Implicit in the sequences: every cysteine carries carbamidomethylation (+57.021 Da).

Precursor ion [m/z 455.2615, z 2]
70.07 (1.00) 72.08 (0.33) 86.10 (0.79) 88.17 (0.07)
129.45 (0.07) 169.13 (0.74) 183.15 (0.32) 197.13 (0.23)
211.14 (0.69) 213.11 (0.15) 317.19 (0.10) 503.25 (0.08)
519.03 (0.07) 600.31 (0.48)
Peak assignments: 70.07 -> imm P, 72.08 -> imm V, 86.10 -> imm L/I, 169.13 -> internal-PV-CO, 183.15 -> a2, 197.13 -> internal-PV, 211.14 -> b2, 317.19 -> y3, 503.25 -> y5, 600.31 -> y6
What it could be: {"IPVPGEARA": "near certain"}
Intensity explained: 93%; Neutral mass: 908.508 Da; Order not fixed by the main ion series: I1-P2, G5-E6, A7-A9

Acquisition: The origin of the sample is Microbacterium sp. LEw-1055. Recorded for this sample: strain: Viu22. Digestion: trypsin. MS instrument: Q Exactive HF.